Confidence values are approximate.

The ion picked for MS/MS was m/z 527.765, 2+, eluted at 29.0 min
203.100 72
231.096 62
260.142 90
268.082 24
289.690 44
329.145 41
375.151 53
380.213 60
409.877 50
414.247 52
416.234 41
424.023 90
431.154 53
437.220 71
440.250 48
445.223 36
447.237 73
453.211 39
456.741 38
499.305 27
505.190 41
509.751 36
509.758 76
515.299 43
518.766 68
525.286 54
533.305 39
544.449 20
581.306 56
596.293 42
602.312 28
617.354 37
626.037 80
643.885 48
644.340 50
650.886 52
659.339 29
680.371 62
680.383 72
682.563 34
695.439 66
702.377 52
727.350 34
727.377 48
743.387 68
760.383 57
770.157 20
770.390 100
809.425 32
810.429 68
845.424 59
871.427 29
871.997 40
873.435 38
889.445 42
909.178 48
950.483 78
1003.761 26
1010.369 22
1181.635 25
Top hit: SGTEVKWTF - 99%
Modified residues: none
Elemental formula: C49H71N11O15
Explained intensity: 16%
Cleavages seen: 5 of 8
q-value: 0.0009
Organism: Mus musculus
Annotated peaks:
* 375.151 = b4+
* 445.223 = b8++
* 453.211 = y3+
* 581.306 = y4+
* 602.312 = b6+
* 680.371 = y5+
* 770.390 = b7-H2O+
* 809.425 = y6+
* 871.427 = b8-H2O+
* 889.445 = b8+

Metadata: organism=Mus musculus. Experimental condition: material: plasma; extract: endogenous peptide extract. Protease: none. Measured on timsTOF HT.